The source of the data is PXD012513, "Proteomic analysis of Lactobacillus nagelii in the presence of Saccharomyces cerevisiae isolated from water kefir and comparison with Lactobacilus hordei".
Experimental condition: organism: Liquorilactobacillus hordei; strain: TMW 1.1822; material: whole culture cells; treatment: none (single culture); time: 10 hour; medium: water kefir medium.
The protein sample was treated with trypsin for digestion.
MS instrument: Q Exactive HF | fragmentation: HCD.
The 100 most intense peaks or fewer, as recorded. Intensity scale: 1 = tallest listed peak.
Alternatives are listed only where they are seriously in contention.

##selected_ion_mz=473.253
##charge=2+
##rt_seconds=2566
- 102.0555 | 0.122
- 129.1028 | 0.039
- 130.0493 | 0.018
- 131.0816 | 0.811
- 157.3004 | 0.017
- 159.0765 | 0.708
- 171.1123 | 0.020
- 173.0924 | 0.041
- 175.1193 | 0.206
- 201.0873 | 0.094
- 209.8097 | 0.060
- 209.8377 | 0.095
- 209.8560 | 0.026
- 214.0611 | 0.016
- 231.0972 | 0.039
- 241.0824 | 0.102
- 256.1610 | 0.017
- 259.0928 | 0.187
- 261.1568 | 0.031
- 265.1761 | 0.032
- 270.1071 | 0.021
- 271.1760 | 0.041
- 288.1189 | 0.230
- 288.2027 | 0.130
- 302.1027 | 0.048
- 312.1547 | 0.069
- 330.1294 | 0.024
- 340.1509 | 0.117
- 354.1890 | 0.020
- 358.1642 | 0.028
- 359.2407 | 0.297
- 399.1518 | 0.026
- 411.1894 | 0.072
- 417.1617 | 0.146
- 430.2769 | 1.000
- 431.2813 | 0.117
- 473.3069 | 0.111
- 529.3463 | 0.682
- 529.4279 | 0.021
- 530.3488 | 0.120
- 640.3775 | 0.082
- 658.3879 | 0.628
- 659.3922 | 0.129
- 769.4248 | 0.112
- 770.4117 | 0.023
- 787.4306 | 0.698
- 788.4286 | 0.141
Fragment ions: 175.1193 (y1 +R); 288.2027 (y2 +L); 359.2407 (y3 +A); 430.2769 (y4 +A); 529.3463 (y5 +V); 265.1761 (y5^2); 658.3879 (y6 +E); 787.4306 (y7 +E); 159.0765 (b2 +SA); 288.1189 (b3 +E); 417.1617 (b4 +E); 271.1760 (y2-NH3); 640.3775 (y6-H2O); 769.4248 (y7-H2O); 270.1071 (b3-H2O); 399.1518 (b4-H2O); 131.0816 (a2); 171.1123 (int. VA); 173.0924 (int. AE-CO); 201.0873 (int. AE); 231.0972 (int. EE-CO); 241.0824 (int. EE-H2O); 259.0928 (int. EE); 330.1294 (int. AEE); 102.0555 (imm. E); 431.2813 (y4 iso1); 530.3488 (y5 iso1); 659.3922 (y6 iso1); 788.4286 (y7 iso1)
Assignment: SAEEVAALR
Estimated confidence: 99%
Chemical formula: C39H68N12O15; Calculated mass: 944.4927 Da; Share of listed intensity explained: 89%; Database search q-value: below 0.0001; Measured neutral mass: 944.491 Da; Order not shown by the fragments: S1-A2